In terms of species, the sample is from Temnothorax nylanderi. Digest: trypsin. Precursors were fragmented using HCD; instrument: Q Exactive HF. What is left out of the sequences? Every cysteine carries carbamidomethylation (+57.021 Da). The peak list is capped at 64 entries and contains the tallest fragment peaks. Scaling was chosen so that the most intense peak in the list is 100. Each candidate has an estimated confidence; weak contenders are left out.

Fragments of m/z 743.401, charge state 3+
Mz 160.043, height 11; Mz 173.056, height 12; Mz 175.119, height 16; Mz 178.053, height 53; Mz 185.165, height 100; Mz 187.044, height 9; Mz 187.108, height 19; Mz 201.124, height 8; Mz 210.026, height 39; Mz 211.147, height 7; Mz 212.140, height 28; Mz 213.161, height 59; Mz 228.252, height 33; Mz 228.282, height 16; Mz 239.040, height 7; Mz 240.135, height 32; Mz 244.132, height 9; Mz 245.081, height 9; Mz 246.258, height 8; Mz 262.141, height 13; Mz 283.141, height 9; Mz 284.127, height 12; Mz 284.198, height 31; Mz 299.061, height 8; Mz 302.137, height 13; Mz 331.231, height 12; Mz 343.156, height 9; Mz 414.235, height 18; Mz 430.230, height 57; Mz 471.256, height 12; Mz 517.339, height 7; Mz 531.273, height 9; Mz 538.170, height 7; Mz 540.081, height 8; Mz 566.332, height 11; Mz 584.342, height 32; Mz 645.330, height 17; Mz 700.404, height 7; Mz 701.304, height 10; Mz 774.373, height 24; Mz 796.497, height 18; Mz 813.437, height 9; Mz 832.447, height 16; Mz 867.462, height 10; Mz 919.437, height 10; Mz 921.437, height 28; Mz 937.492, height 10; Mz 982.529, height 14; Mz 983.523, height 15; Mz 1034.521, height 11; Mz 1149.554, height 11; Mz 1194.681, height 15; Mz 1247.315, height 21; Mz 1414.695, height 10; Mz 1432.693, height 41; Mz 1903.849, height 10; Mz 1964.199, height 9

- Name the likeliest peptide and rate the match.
  VIAVGDKLPSVDLFENTPADK (0.99)

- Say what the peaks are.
  a2	185.165
b2	213.161
y4	430.230
y13	1432.693
b3	284.198
y8	921.437
y7	774.373
internal-SV	187.108
internal-GDKL	414.235
b8	796.497
y6	645.330
b12	1194.681
y2	262.141
internal-SVD	302.137
internal-GD	173.056
internal-PAD	284.127
y10	1149.554
y9	1034.521
y13-H2O	1414.695
y2-H2O	244.132
y5	531.273
internal-LP	211.147

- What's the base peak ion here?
  Peak at m/z 185.165, assigned a2: the first 2 residues (VI), charge 1+, minus CO.

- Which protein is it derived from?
  Peroxiredoxin-5, mitochondrial (LOC112460547, A0A6J1QKG7, Temnothorax curvispinosus), residues 33 to 53; number of other genes with the same peptide: 1.

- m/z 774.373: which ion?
  m/z 774.373, ion y7, the last 7 residues (ENTPADK), charge 1+.

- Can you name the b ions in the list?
  b2, b3, b8 and b12.